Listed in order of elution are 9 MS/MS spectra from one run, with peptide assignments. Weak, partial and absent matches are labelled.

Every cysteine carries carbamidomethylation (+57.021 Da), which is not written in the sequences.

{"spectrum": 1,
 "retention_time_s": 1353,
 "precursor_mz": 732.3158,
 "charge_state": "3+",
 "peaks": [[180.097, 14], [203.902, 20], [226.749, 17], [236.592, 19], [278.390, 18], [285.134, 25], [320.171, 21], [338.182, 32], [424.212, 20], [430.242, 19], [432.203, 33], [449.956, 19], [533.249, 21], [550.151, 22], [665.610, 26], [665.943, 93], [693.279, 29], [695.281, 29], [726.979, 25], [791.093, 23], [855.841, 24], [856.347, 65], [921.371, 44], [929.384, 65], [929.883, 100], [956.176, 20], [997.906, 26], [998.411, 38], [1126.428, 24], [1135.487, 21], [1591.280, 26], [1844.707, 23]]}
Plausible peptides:
#1 LSHFYRHESCGQCTPCR [90%]
Mods: only the fixed ones
Matched intensity: 41%
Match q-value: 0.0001
Protein match: NADH dehydrogenase [ubiquinone] flavoprotein 1, mitochondrial (CTHT_0040970, G0SA46)
Organism: Chaetomium thermophilum
Ion assignments: 320.171 b3-H2O, 338.182 b3, 432.203 y3, 533.249 y4, 665.610 y15 3+, 693.279 y5, 855.841 y13 2+, 929.384 y14 2+, 929.883 y14 2+ isotope, 997.906 y15 2+, 998.411 y15 2+ isotope

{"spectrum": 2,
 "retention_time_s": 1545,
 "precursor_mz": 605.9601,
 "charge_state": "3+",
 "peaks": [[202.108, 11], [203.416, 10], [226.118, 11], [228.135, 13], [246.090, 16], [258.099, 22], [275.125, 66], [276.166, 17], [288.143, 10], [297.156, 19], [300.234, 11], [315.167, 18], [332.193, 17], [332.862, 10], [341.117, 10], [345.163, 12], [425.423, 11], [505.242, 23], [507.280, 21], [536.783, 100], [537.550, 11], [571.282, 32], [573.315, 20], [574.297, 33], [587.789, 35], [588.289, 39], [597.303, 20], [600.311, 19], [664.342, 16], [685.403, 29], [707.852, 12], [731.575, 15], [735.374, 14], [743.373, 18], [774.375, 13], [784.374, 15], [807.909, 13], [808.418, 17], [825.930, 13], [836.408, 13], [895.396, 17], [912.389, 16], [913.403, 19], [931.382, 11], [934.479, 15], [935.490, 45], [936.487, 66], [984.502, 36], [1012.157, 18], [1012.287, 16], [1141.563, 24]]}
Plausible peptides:
#1 MNTAGTVPAHVSTASDTR [90%]
Mods: none
Matched intensity: 10%
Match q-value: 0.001
Protein match: General negative regulator of transcription subunit 1 (CTHT_0042750, G0SAL9)
Organism: Chaetomium thermophilum
Ion assignments: 246.090 b2, 276.166 y2, 571.282 y11 2+, 735.374 y15 2+, 836.408 y8, 1141.563 y11

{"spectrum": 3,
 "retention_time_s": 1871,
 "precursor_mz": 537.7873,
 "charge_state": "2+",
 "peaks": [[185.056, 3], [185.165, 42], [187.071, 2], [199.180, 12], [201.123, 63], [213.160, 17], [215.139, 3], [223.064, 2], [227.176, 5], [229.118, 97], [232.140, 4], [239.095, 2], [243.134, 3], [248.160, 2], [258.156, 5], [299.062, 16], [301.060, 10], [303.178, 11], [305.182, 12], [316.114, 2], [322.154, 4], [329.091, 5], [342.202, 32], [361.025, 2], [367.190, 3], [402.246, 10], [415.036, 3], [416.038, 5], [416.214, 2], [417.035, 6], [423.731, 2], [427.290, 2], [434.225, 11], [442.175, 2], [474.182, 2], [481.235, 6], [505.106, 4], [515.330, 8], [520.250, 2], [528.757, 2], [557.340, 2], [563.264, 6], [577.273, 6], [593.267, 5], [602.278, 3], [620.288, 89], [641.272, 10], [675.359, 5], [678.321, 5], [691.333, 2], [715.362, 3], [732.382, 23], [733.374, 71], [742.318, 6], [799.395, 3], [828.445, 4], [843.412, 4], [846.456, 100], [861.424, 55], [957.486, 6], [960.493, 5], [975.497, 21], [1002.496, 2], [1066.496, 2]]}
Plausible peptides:
#1 VELIGEEGTK [99%]
Mods: none
Matched intensity: 64%
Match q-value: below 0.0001
Protein match: NADH-ubiquinone oxidoreductase-like protein (CTHT_0063510, G0SEF0)
Organism: Chaetomium thermophilum
Ion assignments: 187.071 internal GE, 199.180 internal LI-CO, 201.123 a2, 215.139 internal EL-CO, 227.176 internal LI, 229.118 b2, 243.134 internal EL, 248.160 y2, 305.182 y3, 316.114 internal GEE, 342.202 b3, 367.190 y7 2+, 416.214 y4-H2O, 423.731 y8 2+, 434.225 y4, 563.264 y5, 602.278 y6-H2O, 620.288 y6, 715.362 y7-H2O, 733.374 y7, 828.445 y8-H2O, 846.456 y8, 957.486 y9-H2O, 975.497 y9

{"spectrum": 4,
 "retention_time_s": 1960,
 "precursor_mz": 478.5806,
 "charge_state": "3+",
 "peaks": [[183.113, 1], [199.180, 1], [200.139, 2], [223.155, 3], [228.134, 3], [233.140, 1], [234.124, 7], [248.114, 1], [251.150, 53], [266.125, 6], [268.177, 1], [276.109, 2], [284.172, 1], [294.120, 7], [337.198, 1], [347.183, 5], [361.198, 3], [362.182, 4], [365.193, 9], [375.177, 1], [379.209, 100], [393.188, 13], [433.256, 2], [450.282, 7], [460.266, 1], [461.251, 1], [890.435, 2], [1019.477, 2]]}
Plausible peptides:
#1 TSLLETDYNIHK [90%]
Mods: none
Matched intensity: 2%
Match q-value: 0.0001
Protein match: Capsule polysaccharide biosynthesis protein (CTHT_0064160, G0SEL4)
Organism: Chaetomium thermophilum
Ion assignments: 284.172 y2, 890.435 y7, 1019.477 y8

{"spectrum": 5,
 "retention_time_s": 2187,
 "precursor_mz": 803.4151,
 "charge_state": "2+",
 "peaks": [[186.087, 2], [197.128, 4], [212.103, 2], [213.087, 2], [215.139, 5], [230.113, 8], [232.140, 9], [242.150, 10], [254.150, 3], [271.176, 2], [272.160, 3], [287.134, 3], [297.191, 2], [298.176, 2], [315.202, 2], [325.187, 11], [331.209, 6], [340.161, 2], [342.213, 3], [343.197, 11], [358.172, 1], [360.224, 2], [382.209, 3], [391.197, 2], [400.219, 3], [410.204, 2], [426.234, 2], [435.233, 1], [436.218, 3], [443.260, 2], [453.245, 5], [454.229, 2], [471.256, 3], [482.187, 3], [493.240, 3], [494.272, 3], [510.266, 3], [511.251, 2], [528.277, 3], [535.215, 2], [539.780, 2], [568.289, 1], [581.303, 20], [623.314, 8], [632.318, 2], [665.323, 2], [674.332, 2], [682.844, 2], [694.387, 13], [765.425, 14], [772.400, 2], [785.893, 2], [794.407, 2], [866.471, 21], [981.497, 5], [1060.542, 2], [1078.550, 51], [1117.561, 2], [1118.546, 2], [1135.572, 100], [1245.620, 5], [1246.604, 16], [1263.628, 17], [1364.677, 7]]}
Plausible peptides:
#1 AGLTQGPDTAISYVGR [99%]
Mods: none
Matched intensity: 91%
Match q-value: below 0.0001
Protein match: Translocase of outer membrane 40 kDa subunit (CTHT_0028620, G0S7S2)
Organism: Chaetomium thermophilum
Ion assignments: 186.087 internal QG, 197.128 internal LT-H2O, 212.103 internal TQ-H2O, 213.087 internal PD, 215.139 internal LT, 230.113 internal TQ, 232.140 y2, 242.150 b3, 254.150 internal GLT-H2O, 272.160 internal GLT, 287.134 internal TQG, 315.202 a4, 325.187 b4-H2O, 331.209 y3, 343.197 b4, 400.219 internal GLTQ, 443.260 a5, 453.245 b5-H2O, 454.229 b5-NH3, 471.256 b5, 494.272 y4, 510.266 b6-H2O, 511.251 b6-NH3, 528.277 b6, 539.780 y10 2+, 568.289 y11 2+, 581.303 y5, 623.314 y12-H2O 2+, 632.318 y12 2+, 674.332 y13-NH3 2+, 682.844 y13 2+, 694.387 y6, 765.425 y7, 794.407 precursor-H2O 2+, 866.471 y8, 981.497 y9, 1060.542 y10-H2O, 1078.550 y10, 1117.561 y11-H2O, 1118.546 y11-NH3, 1135.572 y11, 1245.620 y12-H2O, 1246.604 y12-NH3, 1263.628 y12, 1364.677 y13

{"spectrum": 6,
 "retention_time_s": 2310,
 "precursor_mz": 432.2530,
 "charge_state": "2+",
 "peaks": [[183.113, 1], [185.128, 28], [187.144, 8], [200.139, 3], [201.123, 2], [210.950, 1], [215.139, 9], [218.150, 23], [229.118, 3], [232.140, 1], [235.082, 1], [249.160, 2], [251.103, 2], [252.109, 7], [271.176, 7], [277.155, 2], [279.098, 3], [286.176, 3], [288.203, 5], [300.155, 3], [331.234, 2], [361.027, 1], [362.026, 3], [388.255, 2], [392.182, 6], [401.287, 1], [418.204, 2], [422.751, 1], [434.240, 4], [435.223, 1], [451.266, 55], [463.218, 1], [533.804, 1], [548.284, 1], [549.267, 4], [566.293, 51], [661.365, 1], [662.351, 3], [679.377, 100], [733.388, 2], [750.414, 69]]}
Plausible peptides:
#1 LALDYLR [99%]
Mods: none
Matched intensity: 83%
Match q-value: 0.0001
Protein match: Peptidase S54 rhomboid domain-containing protein (CTHT_0060150, G0SEY6)
Organism: Chaetomium thermophilum
Ion assignments: 185.128 b2, 201.123 internal LD-CO, 229.118 internal LD, 249.160 internal YL-CO, 251.103 internal DY-CO, 271.176 y2-NH3, 277.155 internal YL, 279.098 internal DY, 288.203 y2, 300.155 internal ALD, 392.182 internal LDY, 434.240 y3-NH3, 451.266 y3, 463.218 internal ALDY, 548.284 y4-H2O, 549.267 y4-NH3, 566.293 y4, 661.365 y5-H2O, 662.351 y5-NH3, 679.377 y5, 733.388 y6-NH3, 750.414 y6

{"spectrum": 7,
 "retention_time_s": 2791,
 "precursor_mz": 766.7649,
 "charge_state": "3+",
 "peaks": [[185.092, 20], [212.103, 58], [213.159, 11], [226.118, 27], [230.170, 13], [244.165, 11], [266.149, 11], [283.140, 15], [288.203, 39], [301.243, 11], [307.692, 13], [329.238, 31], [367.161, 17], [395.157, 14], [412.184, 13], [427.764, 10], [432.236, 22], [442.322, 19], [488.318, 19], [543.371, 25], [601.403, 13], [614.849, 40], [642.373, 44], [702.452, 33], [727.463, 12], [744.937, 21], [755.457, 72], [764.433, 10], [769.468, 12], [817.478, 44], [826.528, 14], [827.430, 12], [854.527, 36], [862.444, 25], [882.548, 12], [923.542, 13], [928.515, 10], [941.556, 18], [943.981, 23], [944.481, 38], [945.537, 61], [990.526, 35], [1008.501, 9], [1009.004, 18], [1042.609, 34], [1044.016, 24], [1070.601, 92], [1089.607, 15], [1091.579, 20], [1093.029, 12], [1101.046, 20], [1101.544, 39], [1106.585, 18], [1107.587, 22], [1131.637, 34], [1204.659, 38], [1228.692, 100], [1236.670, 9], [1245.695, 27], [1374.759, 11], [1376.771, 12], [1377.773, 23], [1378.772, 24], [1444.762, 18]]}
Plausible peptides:
#1 RFQPIIVSEPSVQDTISILR [99%]
Mods: none
Matched intensity: 52%
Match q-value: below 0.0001
Protein match: Putative heat shock protein (CTHT_0058070, G0SCQ6)
Organism: Chaetomium thermophilum
Ion assignments: 185.092 internal PS, 213.159 internal IV, 226.118 internal QP, 288.203 y2, 427.764 b7 2+, 432.236 b3, 488.318 y4, 601.403 y5, 614.849 y11 2+, 642.373 b5, 702.452 y6, 727.463 a6, 755.457 b6, 817.478 y7, 826.528 a7, 854.527 b7, 923.542 b8-H2O, 928.515 y8-NH3, 941.556 b8, 945.537 y8, 1042.609 a9, 1070.601 b9, 1131.637 y10, 1228.692 y11, 1236.670 b11-H2O, 1444.762 y13

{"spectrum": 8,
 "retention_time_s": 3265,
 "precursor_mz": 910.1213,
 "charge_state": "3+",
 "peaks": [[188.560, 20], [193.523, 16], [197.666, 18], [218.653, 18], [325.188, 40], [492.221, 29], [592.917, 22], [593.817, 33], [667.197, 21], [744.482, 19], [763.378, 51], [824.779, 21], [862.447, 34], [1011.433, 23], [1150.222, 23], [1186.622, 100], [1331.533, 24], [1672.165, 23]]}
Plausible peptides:
#1 MLTQYAGMDITGLFPVQVSALCQGK [60%]
Ion assignments: 325.188 internal PVQ, 492.221 y4, 593.817 y11 2+, 763.378 y7, 862.447 y8, 1011.433 b9, 1186.622 y11

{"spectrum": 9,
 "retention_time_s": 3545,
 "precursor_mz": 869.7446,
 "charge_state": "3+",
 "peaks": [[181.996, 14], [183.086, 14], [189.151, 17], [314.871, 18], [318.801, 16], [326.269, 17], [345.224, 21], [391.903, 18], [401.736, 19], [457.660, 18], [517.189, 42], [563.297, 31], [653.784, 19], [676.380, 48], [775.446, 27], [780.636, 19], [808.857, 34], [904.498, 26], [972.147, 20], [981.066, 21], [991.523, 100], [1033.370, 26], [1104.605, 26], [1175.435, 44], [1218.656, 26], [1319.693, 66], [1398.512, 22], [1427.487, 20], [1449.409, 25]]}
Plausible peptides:
#1 TPECDQACAAALTNLSEVLSMLGR [90%]
Mods: only the fixed ones
Matched intensity: 54%
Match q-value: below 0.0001
Protein match: Uncharacterized protein (CTHT_0052080, G0SDK2)
Organism: Chaetomium thermophilum
Ion assignments: 345.224 y3, 563.297 y5, 676.380 y6, 775.446 y7, 904.498 y8, 991.523 y9, 1033.370 b9, 1104.605 y10, 1175.435 b11, 1218.656 y11, 1319.693 y12

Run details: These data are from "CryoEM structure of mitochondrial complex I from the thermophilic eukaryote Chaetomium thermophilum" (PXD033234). The sample analysed here came from Thermochaetoides thermophila. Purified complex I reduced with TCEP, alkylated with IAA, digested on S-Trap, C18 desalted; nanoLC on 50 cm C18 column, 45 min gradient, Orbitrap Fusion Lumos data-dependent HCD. The digestion used trypsin. Mass spectrometer Orbitrap Fusion Lumos, fragmentation HCD.